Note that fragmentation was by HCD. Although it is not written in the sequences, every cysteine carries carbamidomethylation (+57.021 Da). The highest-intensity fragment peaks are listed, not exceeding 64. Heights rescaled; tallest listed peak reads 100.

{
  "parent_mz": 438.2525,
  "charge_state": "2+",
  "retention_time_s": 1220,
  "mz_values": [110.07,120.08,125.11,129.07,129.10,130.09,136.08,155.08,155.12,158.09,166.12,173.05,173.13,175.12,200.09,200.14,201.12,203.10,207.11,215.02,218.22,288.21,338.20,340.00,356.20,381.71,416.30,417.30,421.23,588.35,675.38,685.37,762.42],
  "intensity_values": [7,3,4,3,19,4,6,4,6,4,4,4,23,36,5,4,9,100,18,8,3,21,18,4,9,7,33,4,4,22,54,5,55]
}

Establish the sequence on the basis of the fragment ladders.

The precursor is at m/z 438.2525, its charge is 2+, and its neutral mass is 874.490 Da.

y series, C-terminal end first, starting from the mass of water plus a proton (19.018):
y1 175.12: +156.10 = R
y2 288.21: +113.09 = L/I
y3 416.30: +128.09 = K
y5 588.35: +172.05 = possibly D + G (order not shown)
y6 675.38: +87.03 = S
y7 762.42: +87.04 = S
Step from the last y ion to MH+: 113.08 = L/I

These singly charged ions give only part of the sequence: LSS<172.05>KLR. Leu and Ile weigh the same, so both are written L.

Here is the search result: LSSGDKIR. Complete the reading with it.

172.05 = GD (calculated 172.048)
The whole peptide comes to 874.487 Da, against 874.490 measured.

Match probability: 99%
Peak labels:
| m/z | ion |
|---|---|
| 175.12 | y1 |
| 288.21 | y2 |
| 416.30 | y3 |
| 588.35 | y5 |
| 675.38 | y6 |
| 338.20 | y6^2+ |
| 762.42 | y7 |
| 381.71 | y7^2+ |
| 201.12 | b2 |
| 158.09 | y1-NH3 |
| 173.13 | a2 |